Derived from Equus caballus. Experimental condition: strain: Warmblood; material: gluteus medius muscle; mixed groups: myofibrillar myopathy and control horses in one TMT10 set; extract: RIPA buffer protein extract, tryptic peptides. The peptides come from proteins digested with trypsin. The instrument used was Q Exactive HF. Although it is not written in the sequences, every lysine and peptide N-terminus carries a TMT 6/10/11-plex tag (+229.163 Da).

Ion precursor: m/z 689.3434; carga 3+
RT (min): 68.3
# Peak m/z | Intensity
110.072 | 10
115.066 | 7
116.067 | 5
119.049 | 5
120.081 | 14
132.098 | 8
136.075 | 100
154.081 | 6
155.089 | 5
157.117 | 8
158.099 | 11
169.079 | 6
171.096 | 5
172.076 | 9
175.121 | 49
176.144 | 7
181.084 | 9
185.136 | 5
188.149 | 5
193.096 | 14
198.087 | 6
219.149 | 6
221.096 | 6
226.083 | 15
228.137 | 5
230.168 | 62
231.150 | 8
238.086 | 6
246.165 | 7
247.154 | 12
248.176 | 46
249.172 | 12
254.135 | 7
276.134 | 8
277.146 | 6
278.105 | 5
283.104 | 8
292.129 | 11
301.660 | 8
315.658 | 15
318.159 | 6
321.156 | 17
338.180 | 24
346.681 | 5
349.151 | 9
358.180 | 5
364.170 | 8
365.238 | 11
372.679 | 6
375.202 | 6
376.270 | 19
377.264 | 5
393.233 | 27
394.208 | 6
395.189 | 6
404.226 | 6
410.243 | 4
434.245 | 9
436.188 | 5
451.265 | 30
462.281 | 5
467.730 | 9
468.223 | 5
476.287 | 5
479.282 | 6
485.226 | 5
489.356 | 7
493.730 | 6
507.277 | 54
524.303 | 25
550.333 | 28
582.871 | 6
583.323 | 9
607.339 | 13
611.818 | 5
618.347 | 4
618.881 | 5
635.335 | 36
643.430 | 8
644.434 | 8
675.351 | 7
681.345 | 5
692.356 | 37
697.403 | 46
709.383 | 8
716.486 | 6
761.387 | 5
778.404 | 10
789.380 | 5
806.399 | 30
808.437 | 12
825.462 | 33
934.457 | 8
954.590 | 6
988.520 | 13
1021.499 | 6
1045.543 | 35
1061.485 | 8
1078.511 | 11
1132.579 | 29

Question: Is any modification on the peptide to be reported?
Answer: No.

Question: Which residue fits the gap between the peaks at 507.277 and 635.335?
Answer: The separation is 128.058, consistent with glutamine (Q) at residue mass 128.059.

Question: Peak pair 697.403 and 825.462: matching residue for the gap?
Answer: Taking the difference yields 128.059, in agreement with glutamine (Q), residue mass 128.059.

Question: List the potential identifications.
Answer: YNQGNQSGYQFVLYR
Estimated probability: 99%

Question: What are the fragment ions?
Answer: y(1) at 175.121, y(2) at 338.180, y(3) at 451.265, y(4) at 550.333, y(5) at 697.403, y(6) at 825.462, y(7) at 988.520, y(8) at 1045.543, y(9) at 1132.579, b(1) at 393.233, b(2) at 507.277, b(3) at 635.335, b(4) at 692.356, b(5) at 806.399, b(6) at 934.457, b(8) at 1078.511, y(2)-NH3 at 321.156, y(6)-NH3 at 808.437, b(5)-NH3 at 789.380, b(8)-NH3 at 1061.485, a(1) at 365.238, a(2) at 479.282, a(3) at 607.339, a(5) at 778.404, internal GY-CO at 193.096, internal GY at 221.096, internal QF at 276.134, internal YQ at 292.129, internal GYQ at 349.151, internal QFV at 375.202, internal QSGY at 436.188, immonium F at 120.081, immonium Y at 136.075, cleaved tag at 230.168

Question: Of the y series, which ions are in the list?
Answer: y1, y2, y3, y4, y5, y6, y7, y8 and y9.

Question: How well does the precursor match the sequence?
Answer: The calculated value is m/z 689.3480, and the resulting error is -6.6 ppm.

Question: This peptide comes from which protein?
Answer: Thiol proteinase inhibitor (KNG1, A0A5F5PUE2), residues 43 to 57.

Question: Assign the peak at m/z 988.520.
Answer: m/z 988.520: y(7), the last 7 residues (YQFVLYR), charge 1+.